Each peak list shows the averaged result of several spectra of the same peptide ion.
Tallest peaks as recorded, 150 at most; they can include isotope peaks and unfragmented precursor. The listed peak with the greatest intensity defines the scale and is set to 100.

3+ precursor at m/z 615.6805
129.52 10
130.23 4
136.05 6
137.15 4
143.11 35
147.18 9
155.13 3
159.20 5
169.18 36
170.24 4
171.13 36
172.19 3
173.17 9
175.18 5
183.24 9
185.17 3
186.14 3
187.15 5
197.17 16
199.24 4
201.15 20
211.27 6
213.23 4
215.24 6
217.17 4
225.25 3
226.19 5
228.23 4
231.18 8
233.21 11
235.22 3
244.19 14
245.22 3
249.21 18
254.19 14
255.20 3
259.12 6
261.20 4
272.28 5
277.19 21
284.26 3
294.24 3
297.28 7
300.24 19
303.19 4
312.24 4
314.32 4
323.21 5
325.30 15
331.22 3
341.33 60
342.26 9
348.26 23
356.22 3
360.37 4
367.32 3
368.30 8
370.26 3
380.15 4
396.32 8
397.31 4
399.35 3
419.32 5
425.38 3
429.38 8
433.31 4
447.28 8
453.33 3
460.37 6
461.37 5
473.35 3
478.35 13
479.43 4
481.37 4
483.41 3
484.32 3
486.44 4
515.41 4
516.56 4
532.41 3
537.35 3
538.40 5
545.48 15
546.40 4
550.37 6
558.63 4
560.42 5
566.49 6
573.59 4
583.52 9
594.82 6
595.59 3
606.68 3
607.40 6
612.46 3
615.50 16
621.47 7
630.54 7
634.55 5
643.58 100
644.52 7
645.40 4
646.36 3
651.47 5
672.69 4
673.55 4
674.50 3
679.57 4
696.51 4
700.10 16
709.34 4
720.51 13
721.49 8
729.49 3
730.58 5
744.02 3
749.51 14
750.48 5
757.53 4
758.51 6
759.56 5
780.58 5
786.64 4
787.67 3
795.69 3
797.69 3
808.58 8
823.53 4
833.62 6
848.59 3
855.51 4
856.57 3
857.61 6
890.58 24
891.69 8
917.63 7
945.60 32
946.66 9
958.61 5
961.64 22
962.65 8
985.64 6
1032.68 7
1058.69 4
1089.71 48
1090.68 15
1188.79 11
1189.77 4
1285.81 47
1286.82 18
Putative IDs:
1) VAEFIPVGAAGLLEHPPK	confident
PTMs: none; Molecular formula: C87H137N21O23; Share of listed intensity explained: 44%; Cleavages seen: 16 of 17
Labelled peaks: 643.58 y13++; 341.33 y3; 1089.71 y11; 1285.81 y13; 171.13 b2; 143.11 a2; 890.58 y8; 961.64 y9; 300.24 b3; 1286.82 y13 isotope; 700.10 y14++; 545.48 y11++; 1090.68 y11 isotope; 244.19 y2; 720.51 y6; 478.35 y4; 1188.79 y12; 147.18 y1; 891.69 y8 isotope; 447.28 b4; 962.65 y9 isotope; 1032.68 y10; 833.62 y7; 607.40 y5; 272.28 a3; 560.42 b5; 479.43 y4 isotope; 1189.77 y12 isotope; 481.37 y9++

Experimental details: The sample analysed here came from Zea mays. The technique used to fragment the peptides was HCD. Fragment masses are of low resolution, good to about 0.5 m/z.